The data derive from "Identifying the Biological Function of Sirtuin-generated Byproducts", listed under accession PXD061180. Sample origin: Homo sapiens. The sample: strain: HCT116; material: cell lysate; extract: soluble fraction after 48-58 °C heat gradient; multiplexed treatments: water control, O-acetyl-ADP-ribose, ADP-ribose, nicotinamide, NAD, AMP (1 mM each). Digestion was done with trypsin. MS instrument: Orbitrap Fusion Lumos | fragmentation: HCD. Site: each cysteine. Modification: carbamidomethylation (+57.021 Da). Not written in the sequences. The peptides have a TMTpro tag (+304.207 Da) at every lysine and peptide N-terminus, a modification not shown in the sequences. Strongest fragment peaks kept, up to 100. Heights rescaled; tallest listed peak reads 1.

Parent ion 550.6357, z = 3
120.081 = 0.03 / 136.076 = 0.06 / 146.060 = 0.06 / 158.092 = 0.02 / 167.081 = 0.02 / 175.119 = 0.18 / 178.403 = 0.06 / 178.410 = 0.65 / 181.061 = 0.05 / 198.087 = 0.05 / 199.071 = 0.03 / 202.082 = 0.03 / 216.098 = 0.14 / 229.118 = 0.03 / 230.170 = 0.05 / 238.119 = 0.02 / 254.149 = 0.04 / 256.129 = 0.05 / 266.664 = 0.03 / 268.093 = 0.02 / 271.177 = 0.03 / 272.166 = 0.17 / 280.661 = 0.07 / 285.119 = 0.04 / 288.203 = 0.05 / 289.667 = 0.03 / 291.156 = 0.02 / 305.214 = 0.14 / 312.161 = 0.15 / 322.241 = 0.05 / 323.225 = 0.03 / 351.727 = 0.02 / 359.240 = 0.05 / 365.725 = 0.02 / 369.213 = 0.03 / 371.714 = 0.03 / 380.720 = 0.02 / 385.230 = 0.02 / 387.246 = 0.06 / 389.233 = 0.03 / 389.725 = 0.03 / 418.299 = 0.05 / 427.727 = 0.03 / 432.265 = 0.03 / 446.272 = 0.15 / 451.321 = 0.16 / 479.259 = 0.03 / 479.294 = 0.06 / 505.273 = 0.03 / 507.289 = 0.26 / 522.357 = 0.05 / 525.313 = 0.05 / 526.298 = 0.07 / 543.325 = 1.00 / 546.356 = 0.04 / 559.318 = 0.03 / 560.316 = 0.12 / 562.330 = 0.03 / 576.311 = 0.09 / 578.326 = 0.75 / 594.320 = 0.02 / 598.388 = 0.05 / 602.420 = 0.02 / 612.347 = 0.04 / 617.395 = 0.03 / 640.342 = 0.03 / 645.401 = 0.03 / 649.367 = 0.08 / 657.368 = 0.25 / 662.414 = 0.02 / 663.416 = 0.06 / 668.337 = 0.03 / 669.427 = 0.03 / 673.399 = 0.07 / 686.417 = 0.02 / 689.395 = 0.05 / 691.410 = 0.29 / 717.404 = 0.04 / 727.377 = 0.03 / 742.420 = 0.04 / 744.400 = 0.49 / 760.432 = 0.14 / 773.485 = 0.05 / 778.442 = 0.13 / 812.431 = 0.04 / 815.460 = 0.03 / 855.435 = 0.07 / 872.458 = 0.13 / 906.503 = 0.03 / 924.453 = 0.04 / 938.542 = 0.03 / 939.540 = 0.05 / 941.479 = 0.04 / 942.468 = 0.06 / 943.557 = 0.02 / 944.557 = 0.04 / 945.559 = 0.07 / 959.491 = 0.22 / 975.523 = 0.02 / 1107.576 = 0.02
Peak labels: y1 = 175.119, y2 = 288.203, y3 = 359.240, y4 = 446.272, y5 = 543.325, y5++ = 272.166, y6 = 657.368, y7 = 744.400, y8 = 872.458, y9 = 959.491, b1 = 507.289, b2 = 578.326, b3 = 691.410, b4 = 778.442, b5 = 906.503, b7 = 1107.576, y1-NH3 = 158.092, y2-NH3 = 271.177, y5-H2O = 525.313, y5-NH3 = 526.298, y6-NH3 = 640.342, y7-NH3 = 727.377, y8-NH3 = 855.435, y8-H2O++ = 427.727, y9-H2O = 941.479, y9-NH3 = 942.468, b2-H2O = 560.316, b3-H2O = 673.399, b4-H2O = 760.432, b6-H2O = 975.523, a1 = 479.294, a3 = 663.416, SQ-H2O internal = 198.087, SN internal = 202.082, SQ internal = 216.098, PSA-H2O internal = 238.119, PSA internal = 256.129, PSAL internal = 369.213, whole tag = 305.214
Assignment: W[Oxidation]ALSQSNPSALR
Confidence: 90%
Modifications: oxidation on W1
Chemical formula: C66[13C]7H117N19[15N]2O22
Calculated monoisotopic mass: 1648.8858 Da
Share of listed intensity explained: 63%
Backbone bonds with an ion: 11 of 11
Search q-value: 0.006
From protein: Transitional endoplasmic reticulum ATPase (VCP, P55072)
Location: 454-465